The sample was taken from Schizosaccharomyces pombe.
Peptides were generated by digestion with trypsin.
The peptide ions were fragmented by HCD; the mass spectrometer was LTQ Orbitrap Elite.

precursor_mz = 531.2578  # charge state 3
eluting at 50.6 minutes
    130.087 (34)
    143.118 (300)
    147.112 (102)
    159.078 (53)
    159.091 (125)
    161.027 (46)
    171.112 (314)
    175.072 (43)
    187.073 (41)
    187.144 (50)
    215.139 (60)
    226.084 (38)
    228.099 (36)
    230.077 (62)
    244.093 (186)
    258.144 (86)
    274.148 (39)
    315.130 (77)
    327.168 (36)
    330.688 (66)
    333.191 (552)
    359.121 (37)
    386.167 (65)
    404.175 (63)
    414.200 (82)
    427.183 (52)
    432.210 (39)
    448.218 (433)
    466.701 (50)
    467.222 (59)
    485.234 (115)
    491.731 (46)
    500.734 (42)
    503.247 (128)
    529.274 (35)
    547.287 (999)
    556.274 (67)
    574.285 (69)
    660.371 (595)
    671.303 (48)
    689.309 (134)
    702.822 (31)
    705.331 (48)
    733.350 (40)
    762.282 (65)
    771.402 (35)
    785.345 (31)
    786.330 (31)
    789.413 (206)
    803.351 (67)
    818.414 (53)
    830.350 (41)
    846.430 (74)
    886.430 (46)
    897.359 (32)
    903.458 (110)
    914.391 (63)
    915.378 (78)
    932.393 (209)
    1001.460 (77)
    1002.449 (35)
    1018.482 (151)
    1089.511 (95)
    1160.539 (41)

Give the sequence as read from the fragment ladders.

The 3+ precursor ion, m/z 531.2578, has neutral mass 1590.752 Da.

y-ion ladder, read starting at the C-terminus, from H2O plus a proton (19.018):
y1 147.112: +128.094 = K
y2 333.191: +186.079 = W
y3 448.218: +115.027 = D
y4 547.287: +99.069 = V
y5 660.371: +113.084 = L/I
y6 789.413: +129.042 = E
y7 903.458: +114.045 = N
y8 1018.482: +115.024 = D
y9 1089.511: +71.029 = A
Step from the last y ion to MH+: 502.25 = residues not identified by this step

We read the b series from the N-terminus, starting from a proton (1.007):
b2 171.112: +170.105 = a mass that would fit A + V, or G + L/I
b3 258.144: +87.032 = S
b5 432.210: +174.066 = a mass that would fit S + S
b6 503.247: +71.037 = A
b7 574.285: +71.038 = A
b8 689.309: +115.024 = D
b9 803.351: +114.042 = N
b10 932.393: +129.042 = E

Result: (170.105 Da)S(174.066 Da)AADNELVDWK, incomplete where a mass is shown. Mass does not tell L from I, so L stands for either.

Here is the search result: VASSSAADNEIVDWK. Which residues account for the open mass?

The gap of 170.105 is VA, calculated 170.106.
The gap of 174.066 is SS, calculated 174.064.
Total: 1590.753 Da calculated, 1590.752 Da from the precursor.

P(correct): 99%
What each peak is: 130.087 = y1-NH3+, 143.118 = a2+, 147.112 = y1+, 159.078 = int(AS), 159.091 = immonium W, 171.112 = b2+, 175.072 = int(SS), 187.073 = int(AD), 226.084 = int(NE-H2O), 230.077 = int(DN), 244.093 = int(NE), 258.144 = b3+, 274.148 = y4++, 327.168 = b4-H2O+, 330.688 = y5++, 333.191 = y2+, 359.121 = int(DNE), 414.200 = b5-H2O+, 432.210 = b5+, 448.218 = y3+, 485.234 = b6-H2O+, 500.734 = y8-H2O++, 503.247 = b6+, 529.274 = y4-H2O+, 547.287 = y4+, 556.274 = b7-H2O+, 574.285 = b7+, 660.371 = y5+, 671.303 = b8-H2O+, 689.309 = b8+, 702.822 = y13-NH3++, 771.402 = y6-H2O+, 785.345 = b9-H2O+, 786.330 = b9-NH3+, 789.413 = y6+, 803.351 = b9+, 886.430 = y7-NH3+, 903.458 = y7+, 914.391 = b10-H2O+, 932.393 = b10+, 1001.460 = y8-NH3+, 1018.482 = y8+, 1089.511 = y9+